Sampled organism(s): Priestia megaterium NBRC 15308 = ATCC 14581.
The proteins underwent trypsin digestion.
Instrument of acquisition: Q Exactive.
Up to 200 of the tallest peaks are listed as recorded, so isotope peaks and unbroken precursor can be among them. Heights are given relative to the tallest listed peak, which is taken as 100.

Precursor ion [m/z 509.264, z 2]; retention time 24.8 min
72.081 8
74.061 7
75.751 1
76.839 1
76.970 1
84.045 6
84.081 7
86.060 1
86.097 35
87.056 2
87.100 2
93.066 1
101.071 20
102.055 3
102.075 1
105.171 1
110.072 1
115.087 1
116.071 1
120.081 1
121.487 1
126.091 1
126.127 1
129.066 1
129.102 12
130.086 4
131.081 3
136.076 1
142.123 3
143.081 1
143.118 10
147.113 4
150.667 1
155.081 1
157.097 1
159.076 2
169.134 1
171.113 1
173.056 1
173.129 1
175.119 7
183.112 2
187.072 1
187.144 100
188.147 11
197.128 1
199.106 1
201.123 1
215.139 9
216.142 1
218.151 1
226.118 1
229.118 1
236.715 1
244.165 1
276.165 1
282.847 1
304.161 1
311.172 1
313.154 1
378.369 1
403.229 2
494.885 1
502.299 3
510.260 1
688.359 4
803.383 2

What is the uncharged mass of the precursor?
It comes to 1016.513 Da, via (m/z − 1.00728) × 2.

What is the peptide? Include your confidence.
TLDGEVVER
Probability: 99%
Could also be: -

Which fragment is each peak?
- 175.119: y1
- 304.161: y2
- 403.229: y3
- 502.299: y4
- 688.359: y6
- 803.383: y7
- 215.139: b2
- 197.128: b2-H2O
- 74.061: a1
- 187.144: a2
- 159.076: internal GE-CO
- 173.056: internal DG
- 187.072: internal GE
- 201.123: internal LD-CO
- 229.118: internal LD
- 72.081: Imm-V
- 84.045: Imm-E-H2O
- 86.097: Imm-L/I
- 102.055: Imm-E
- 87.100: Imm-L/I M+1
- 188.147: a2 M+1
- 216.142: b2 M+1